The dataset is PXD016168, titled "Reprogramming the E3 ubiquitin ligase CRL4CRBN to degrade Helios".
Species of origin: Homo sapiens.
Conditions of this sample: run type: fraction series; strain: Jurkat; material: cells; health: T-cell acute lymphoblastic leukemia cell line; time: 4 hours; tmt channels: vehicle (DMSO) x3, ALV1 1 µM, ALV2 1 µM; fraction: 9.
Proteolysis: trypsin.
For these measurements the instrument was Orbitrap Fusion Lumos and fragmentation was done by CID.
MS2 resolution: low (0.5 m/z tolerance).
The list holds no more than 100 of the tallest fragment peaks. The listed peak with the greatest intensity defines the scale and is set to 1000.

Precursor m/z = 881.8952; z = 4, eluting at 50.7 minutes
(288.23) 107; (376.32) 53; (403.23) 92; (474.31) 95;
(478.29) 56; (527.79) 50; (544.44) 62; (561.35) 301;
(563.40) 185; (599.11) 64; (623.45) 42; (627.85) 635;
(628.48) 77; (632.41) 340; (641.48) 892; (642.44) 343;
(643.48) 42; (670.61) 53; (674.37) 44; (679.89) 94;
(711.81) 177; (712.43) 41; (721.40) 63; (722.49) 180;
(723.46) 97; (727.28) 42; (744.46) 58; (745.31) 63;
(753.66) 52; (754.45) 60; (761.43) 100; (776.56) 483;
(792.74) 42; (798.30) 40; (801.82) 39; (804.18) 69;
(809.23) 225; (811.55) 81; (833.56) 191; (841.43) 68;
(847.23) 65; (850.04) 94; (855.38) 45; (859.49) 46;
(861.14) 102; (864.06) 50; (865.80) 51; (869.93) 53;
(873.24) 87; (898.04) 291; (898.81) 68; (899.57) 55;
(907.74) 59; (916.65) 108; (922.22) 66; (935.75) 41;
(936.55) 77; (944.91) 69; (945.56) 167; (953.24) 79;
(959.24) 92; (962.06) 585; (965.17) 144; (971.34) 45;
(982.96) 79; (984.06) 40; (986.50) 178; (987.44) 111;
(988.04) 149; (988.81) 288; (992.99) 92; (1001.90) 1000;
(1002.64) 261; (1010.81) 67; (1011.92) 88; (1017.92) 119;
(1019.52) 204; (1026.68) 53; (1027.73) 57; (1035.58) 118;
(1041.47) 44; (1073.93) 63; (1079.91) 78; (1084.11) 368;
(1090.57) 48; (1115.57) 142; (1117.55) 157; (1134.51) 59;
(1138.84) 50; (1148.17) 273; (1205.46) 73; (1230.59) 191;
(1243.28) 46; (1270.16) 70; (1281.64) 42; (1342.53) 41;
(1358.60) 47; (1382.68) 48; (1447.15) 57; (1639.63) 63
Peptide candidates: {"(tmt)-TAMSTPHVAEPAENEQDEQDEN(-nh3)GAEASADLR": "55%"}
Neutral mass: 3523.552 Da
Fragment ions: [(627.85, "b10²⁺"), (962.06, "b16²⁺"), (776.56, "b13²⁺"), (1084.11, "b18²⁺"), (632.41, "y6"), (561.35, "y5"), (898.04, "b15²⁺"), (1148.17, "b19²⁺"), (1019.52, "b17²⁺"), (1230.59, "y12"), (833.56, "b14²⁺"), (563.40, "b9²⁺"), (986.50, "y10"), (711.81, "b12²⁺"), (1115.57, "y11"), (288.23, "y2"), (761.43, "y7"), (474.31, "y4"), (679.89, "y13²⁺"), (403.23, "y3"), (1270.16, "b21²⁺"), (721.40, "b5"), (1447.15, "b25²⁺"), (1382.68, "b24²⁺"), (1358.60, "y13"), (801.82, "y15²⁺")]